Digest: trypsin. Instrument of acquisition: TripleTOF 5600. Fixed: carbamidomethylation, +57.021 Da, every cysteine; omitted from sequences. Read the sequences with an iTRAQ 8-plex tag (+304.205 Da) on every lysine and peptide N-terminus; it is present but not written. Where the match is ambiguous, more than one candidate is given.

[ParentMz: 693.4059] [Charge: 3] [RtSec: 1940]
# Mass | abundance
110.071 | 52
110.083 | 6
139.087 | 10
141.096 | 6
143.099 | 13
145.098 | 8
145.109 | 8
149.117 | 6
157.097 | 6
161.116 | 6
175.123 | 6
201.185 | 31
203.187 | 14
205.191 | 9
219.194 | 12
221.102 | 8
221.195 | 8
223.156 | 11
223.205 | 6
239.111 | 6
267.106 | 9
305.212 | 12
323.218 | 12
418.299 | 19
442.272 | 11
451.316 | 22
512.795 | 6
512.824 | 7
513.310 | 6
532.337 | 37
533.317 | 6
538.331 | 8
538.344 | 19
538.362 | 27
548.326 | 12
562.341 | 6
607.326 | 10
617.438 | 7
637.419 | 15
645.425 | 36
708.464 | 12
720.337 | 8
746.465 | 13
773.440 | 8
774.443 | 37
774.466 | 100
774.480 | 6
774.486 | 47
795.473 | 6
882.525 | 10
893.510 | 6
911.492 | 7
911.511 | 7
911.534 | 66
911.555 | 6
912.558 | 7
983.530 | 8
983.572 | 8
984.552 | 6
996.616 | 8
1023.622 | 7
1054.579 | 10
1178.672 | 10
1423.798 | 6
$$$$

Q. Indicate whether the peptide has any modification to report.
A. No.

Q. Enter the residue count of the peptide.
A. Residues: 14.

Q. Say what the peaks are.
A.
m/z 774.466: b4
m/z 911.534: b5
m/z 110.071: immonium H
m/z 532.337: b2
m/z 645.425: b3
m/z 451.316: y1
m/z 418.299: b1
m/z 538.344: y2
m/z 637.419: y3
m/z 305.212: intact tag
m/z 708.464: y4
m/z 548.326: b7 2+
m/z 882.525: y6
m/z 1178.672: b8-H2O
m/z 983.572: y7
m/z 617.438: a3
m/z 893.510: b5-H2O
m/z 795.473: y5
m/z 1423.798: b11-H2O

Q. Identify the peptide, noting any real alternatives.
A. LNLEHIATSSAVSK 99%